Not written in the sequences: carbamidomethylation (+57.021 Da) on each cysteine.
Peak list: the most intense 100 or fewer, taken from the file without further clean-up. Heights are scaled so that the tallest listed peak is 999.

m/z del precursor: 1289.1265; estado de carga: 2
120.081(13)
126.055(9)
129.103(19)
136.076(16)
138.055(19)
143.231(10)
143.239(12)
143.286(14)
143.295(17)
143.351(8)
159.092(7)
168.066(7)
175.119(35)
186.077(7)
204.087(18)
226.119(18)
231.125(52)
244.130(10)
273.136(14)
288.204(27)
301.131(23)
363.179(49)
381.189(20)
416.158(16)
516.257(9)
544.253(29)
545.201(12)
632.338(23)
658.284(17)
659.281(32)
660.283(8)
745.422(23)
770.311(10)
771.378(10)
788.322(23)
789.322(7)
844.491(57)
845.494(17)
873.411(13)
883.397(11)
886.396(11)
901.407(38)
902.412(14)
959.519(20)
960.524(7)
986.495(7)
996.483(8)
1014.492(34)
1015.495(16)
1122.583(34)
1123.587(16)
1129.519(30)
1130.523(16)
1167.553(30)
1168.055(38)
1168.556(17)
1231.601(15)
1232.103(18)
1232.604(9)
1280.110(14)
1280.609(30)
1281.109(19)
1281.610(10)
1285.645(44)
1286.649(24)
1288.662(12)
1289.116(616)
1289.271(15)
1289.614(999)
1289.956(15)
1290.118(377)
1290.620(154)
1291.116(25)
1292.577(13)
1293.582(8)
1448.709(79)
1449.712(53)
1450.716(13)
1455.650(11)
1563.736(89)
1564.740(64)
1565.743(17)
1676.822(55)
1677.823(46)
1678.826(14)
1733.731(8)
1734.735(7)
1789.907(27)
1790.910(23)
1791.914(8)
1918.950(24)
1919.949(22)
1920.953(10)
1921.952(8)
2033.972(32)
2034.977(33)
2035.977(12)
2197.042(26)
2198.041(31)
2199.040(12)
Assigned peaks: 175.119: y1+, 288.204: y2+, 632.338: y5+, 745.422: y6+, 844.491: y7+, 959.519: y8+, 1122.583: y9+, 1285.645: y10+, 1448.709: y11+, 1563.736: y12+, 1676.822: y13+, 1789.907: y14+, 1918.950: y15+, 2033.972: y16+, 2197.042: y17+, 1167.553: y18++, 1231.601: y19++, 244.130: b2+, 381.189: b3+, 544.253: b4+, 659.281: b5+, 788.322: b6+, 901.407: b7+, 1014.492: b8+, 1129.519: b9+, 1292.577: b10+, 1455.650: b11+, 1733.731: b13+, 226.119: b2-H2O+, 363.179: b3-H2O+, 770.311: b6-H2O+, 883.397: b7-H2O+, 996.483: b8-H2O+, 516.257: a4+, 873.411: a7+, 986.495: a8+, 1280.110: prec-H2O++, 1280.609: prec-NH3++, 1289.116: prec++, 273.136: internal HY-CO, 301.131: internal HY, 416.158: internal HYD, 545.201: internal HYDE, 136.076: Y immonium, 660.283: b5+ 13C, 789.322: b6+ 13C, 845.494: y7+ 13C, 902.412: b7+ 13C, 960.524: y8+ 13C, 1015.495: b8+ 13C, 1123.587: y9+ 13C, 1130.523: b9+ 13C, 1168.055: y18++ 13C, 1168.556: y18++ 13C2, 1232.103: y19++ 13C, 1232.604: y19++ 13C2, 1281.109: prec-NH3++ 13C, 1281.610: prec-NH3++ 13C2, 1286.649: y10+ 13C, 1289.614: prec++ 13C, 1290.118: prec++ 13C2, 1290.620: prec++ 13C3, 1293.582: b10+ 13C, 1449.712: y11+ 13C, 1450.716: y11+ 13C2, 1564.740: y12+ 13C, 1565.743: y12+ 13C2, 1677.823: y13+ 13C, 1678.826: y13+ 13C2, 1734.735: b13+ 13C, 1790.910: y14+ 13C, 1791.914: y14+ 13C2, 1919.949: y15+ 13C, 1920.953: y15+ 13C2, 1921.952: y15+ 13C3, 2034.977: y16+ 13C, 2035.977: y16+ 13C2, 2198.041: y17+ 13C, 2199.040: y17+ 13C2
Interpretation: DKHYDELIDYYYDVLSQEIR - near certain
PTMs: none; Monoisotopic mass: 2576.2071 Da; Error: +12.2 ppm; From protein: CHK kinase-like domain-containing protein (101744771, A0A8R2DNN7); Position in protein: 322-341; Organism: Bombyx mori; Precursor neutral mass: 2576.238 Da; Residues whose order the peaks leave open: S16-E18

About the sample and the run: Taxonomy: Bombyx mori. The study characterises the N-glycome and N-glycoproteome of the silkworm Bombyx mori larvae and pupae, including virus-susceptible and virus-resistant strains, and finds glucuronylated and phosphorylcholine-modified glycans. The deposited run is a HILIC-enriched tryptic glycopeptide sample used to identify which proteins carry these glycans. The sample: extract: HILIC glycopeptide enrichment, trypsin in-solution digest. The proteins were cleaved with trypsin. Acquired on Q Exactive HF with HCD.